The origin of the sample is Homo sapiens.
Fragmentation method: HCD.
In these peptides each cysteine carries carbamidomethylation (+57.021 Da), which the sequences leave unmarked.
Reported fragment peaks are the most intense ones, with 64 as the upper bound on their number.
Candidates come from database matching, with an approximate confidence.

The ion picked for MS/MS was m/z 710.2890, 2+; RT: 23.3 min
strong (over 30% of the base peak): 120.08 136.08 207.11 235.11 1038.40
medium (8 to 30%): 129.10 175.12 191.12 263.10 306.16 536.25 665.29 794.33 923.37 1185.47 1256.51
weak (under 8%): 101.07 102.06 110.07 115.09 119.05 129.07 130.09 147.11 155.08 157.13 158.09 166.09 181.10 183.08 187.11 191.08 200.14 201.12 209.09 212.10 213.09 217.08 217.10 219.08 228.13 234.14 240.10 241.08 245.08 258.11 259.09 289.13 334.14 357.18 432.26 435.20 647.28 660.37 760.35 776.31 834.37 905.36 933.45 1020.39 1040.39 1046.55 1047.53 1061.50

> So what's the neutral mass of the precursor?
1418.563 Da; that is (m/z − 1.00728) times 2.

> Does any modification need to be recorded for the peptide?
Nope.

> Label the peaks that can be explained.
* 136.08 = immonium Y
* 120.08 = immonium F
* 207.11 = a2
* 235.11 = b2
* 1038.40 = y8
* 1185.47 = y9
* 923.37 = y7
* 175.12 = y1
* 794.33 = y6
* 306.16 = y2
* 665.29 = y5
* 263.10 = internal-FD
* 536.25 = y4
* 1256.51 = y10
* 102.06 = immonium E
* 905.36 = y7-H2O
* 158.09 = y1-NH3
* 435.20 = y3
* 245.08 = internal-DE
* 647.28 = y5-H2O
* 289.13 = y2-NH3
* 1020.39 = y8-H2O
* 217.08 = internal-DE-CO
* 334.14 = internal-AFD
* 217.10 = b2-H2O
* 241.08 = internal-EE-H2O
* 259.09 = internal-EE

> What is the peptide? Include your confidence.
#1 YAFDEEETEMR	confident, 99%